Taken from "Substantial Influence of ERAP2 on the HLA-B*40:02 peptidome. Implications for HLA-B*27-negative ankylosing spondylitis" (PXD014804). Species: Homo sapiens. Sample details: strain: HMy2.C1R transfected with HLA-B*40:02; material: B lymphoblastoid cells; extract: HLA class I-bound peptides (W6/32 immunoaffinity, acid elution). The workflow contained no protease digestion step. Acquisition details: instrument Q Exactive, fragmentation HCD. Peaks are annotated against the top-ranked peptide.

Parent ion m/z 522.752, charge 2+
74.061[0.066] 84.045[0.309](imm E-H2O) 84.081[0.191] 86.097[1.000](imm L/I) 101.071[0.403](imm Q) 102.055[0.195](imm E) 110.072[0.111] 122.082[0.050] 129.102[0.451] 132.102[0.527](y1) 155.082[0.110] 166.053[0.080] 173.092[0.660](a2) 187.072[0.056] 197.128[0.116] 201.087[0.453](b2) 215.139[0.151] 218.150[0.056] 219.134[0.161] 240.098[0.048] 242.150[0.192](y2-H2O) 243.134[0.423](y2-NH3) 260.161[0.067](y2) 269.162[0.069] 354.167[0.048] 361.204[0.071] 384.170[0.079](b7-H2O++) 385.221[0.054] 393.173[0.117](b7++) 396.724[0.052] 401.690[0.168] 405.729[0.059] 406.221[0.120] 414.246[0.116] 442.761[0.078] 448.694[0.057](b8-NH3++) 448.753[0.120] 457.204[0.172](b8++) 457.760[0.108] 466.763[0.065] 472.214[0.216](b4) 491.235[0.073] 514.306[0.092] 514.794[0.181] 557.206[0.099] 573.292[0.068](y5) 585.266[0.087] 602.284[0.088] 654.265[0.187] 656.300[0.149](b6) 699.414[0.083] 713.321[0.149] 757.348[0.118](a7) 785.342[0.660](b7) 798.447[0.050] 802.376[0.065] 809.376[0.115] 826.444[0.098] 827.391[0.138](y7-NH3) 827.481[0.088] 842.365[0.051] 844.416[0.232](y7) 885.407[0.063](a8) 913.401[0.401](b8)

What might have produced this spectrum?
AEDRPSEQL
Reliability: very strong, 99%

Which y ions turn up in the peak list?
y1, y2, y5 and y7.

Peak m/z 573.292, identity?
You are looking at y5 at m/z 573.292, which corresponds to the last 5 residues (PSEQL), charge 1+.

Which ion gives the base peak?
m/z 86.097 = imm L/I; the immonium ion of leucine or isoleucine.